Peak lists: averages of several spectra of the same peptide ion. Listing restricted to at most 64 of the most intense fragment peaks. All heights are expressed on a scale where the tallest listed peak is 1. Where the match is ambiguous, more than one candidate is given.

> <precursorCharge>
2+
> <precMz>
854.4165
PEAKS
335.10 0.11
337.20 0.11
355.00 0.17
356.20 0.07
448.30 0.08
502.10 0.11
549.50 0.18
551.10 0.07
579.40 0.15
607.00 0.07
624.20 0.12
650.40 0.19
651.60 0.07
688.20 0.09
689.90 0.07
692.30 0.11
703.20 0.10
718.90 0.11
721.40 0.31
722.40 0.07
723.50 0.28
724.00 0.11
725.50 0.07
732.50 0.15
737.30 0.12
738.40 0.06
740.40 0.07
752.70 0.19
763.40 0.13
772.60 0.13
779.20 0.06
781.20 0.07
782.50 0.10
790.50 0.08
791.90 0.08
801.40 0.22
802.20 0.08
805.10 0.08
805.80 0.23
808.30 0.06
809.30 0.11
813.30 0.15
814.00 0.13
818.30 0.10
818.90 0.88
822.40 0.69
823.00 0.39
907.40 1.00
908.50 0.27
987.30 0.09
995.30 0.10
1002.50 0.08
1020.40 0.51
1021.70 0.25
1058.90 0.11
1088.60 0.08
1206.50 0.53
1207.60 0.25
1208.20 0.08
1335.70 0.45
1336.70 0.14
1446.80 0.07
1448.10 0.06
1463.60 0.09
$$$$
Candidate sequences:
#1 M(ox)PQEWLADATTLTSK (99%)
Formula: C74H118N18O26S; Theoretical neutral mass: 1706.8185 Da; Matched intensity: 46%; Cleavages seen: 11 of 14; Stretches of unproven order: A7-D8, T13-K15
Assignments: [(335.10, "y3"), (355.00, "b3-H2O"), (448.30, "y4"), (502.10, "b4"), (549.50, "y5"), (650.40, "y6"), (651.60, "y6 isotope"), (688.20, "b5"), (721.40, "y7"), (722.40, "y7 isotope"), (732.50, "y13 2+"), (781.20, "y14 2+"), (801.40, "b6"), (907.40, "y9"), (908.50, "y9 isotope"), (987.30, "b8"), (1002.50, "y10-H2O"), (1020.40, "y10"), (1206.50, "y11"), (1207.60, "y11 isotope"), (1335.70, "y12"), (1336.70, "y12 isotope"), (1463.60, "y13")]

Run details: The analysed material came from Schizosaccharomyces pombe. Spectra were acquired by CID fragmentation. Fragments were measured at unit resolution, so match them within 0.5 m/z.